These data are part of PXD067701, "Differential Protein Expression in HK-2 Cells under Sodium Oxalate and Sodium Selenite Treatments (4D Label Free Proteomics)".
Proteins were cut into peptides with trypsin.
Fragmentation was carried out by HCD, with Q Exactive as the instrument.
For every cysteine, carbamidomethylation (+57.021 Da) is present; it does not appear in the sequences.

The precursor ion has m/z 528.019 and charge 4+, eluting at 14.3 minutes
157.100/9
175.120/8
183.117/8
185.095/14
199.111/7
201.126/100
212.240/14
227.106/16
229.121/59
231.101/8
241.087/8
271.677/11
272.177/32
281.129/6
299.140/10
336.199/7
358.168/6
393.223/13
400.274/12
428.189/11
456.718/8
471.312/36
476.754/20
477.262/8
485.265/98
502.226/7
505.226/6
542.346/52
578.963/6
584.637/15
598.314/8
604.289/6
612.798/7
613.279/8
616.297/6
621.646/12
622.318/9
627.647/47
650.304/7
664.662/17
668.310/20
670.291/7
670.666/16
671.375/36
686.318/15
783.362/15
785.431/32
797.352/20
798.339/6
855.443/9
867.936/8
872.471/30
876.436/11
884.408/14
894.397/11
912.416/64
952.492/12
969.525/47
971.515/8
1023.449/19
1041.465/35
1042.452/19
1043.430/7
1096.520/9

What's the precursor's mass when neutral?
It is 2108.047 Da, since (m/z − 1.00728) × 4 gives that value.

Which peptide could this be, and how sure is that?
#1 VEETDRPSPEPSNEAAKPR - almost certain

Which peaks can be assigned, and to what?
a2	201.126
y9 2+	485.265
b2	229.121
y5	542.346
y17 3+	627.647
y9	969.525
y6	671.375
y4	471.312
y7	785.431
y2	272.177
y8	872.471
y9-NH3 2+	476.754
y18 3+	670.666
internal-PE	227.106
y16 3+	584.637
internal-PS	185.095
y7 2+	393.223
y9-NH3	952.492
y3	400.274
y5 2+	271.677
y16 2+	876.436
internal-PSN	299.140
y8-NH3	855.443
internal-PS-CO	157.100
y1	175.120
y16-NH3 2+	867.936
internal-ET	231.101
y11 2+	598.314
internal-PE-CO	199.111
y6 2+	336.199
internal-PSN-H2O	281.129
b3	358.168

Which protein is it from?
Opioid growth factor receptor-like protein 1 (OGFRL1, Q5TC84), residues 374 to 392.